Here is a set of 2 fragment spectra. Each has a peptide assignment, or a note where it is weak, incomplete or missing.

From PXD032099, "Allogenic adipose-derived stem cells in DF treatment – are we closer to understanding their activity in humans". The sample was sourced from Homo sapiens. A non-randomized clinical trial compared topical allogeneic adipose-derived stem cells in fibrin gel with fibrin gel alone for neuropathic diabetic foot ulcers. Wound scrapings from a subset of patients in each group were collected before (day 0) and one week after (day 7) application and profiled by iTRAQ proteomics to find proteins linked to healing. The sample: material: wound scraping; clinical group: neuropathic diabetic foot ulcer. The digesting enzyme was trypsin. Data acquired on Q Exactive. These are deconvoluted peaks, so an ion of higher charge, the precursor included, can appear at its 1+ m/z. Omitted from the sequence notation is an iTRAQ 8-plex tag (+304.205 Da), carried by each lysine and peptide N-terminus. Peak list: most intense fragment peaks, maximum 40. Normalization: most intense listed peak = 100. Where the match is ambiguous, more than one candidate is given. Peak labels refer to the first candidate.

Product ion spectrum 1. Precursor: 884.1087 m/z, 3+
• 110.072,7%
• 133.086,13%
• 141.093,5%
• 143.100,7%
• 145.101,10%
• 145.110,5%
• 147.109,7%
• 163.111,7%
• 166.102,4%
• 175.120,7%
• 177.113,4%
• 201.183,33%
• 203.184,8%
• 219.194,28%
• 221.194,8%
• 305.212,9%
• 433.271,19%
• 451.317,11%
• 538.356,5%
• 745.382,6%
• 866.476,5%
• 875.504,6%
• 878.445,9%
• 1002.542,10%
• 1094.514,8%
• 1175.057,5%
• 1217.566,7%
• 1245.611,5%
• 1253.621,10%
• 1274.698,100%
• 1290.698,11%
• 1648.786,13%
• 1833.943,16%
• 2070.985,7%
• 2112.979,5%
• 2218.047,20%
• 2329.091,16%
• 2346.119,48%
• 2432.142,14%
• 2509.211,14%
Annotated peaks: 451.317 y1, 538.356 y2, 1002.542 y6, 2070.985 y16, 2218.047 y17, 433.271 b1, 1648.786 b12, 2112.979 b16, 305.212 whole tag
Sequence: QFTSSTSYNRGDSTFESK
Probability correct: 0.90

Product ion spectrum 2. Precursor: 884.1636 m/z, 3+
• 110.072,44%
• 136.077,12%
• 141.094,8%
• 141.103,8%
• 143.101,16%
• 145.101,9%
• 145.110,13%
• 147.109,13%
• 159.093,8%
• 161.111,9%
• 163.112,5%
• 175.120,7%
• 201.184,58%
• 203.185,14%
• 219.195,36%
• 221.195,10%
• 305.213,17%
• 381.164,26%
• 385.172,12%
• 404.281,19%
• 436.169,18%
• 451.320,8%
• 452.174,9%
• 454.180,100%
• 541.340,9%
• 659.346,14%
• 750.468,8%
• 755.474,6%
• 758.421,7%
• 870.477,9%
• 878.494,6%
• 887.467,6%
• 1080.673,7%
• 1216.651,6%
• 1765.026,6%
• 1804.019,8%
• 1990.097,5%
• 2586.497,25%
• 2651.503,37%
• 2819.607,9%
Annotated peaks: 175.120 y1, 404.281 b1, 878.494 p-NH3(3+), 110.072 imm H, 305.213 whole tag
Sequence: VQLPAETLQELLDLHRVSER
Probability correct: 0.60